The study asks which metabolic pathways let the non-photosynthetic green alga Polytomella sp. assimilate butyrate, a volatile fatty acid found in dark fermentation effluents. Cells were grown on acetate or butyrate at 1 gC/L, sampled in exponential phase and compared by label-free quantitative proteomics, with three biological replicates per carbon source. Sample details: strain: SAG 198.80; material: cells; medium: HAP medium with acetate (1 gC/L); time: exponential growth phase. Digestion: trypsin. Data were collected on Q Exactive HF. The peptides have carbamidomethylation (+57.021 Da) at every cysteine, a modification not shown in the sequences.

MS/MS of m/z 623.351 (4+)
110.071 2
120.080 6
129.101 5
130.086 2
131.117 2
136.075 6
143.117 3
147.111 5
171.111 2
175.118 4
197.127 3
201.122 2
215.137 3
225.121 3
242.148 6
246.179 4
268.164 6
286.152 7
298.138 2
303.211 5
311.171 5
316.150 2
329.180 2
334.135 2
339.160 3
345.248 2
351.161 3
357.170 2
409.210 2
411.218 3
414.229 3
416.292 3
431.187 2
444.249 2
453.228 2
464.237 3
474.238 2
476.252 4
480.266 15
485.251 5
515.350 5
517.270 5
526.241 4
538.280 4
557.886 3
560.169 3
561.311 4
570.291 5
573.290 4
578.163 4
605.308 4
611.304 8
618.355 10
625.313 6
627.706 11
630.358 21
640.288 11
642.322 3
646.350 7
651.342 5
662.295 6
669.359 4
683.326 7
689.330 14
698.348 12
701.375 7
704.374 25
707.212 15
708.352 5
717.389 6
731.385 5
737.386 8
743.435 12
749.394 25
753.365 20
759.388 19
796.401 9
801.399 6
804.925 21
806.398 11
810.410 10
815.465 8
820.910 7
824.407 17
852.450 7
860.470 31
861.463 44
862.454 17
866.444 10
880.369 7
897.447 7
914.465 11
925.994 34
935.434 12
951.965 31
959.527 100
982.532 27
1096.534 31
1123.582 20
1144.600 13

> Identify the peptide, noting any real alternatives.
IQATLLEIHRLENVTEDGLVVK, 99%

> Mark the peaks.
- y1 +K, 147.111
- y2 +V, 246.179
- y3 +V, 345.248
- y5 +GL, 515.350
- y8 +TED, 860.470
- y9 +V, 959.527
- y9^2+, 480.266
- y14^2+, 804.925
- y15^2+ +I, 861.463
- y16^2+ +E, 925.994
- y17^2+ +L, 982.532
- b2 +IQ, 242.148
- b4 +AT, 414.229
- y1-H2O, 129.101
- y1-NH3, 130.086
- b2-NH3, 225.121
- Imm-H, 110.071

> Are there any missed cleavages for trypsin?
Missed after R10; count 1.

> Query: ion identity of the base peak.
That's y9 at m/z 959.527, in other words the last 9 residues (VTEDGLVVK), charge 1+.

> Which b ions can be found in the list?
b2 and b4.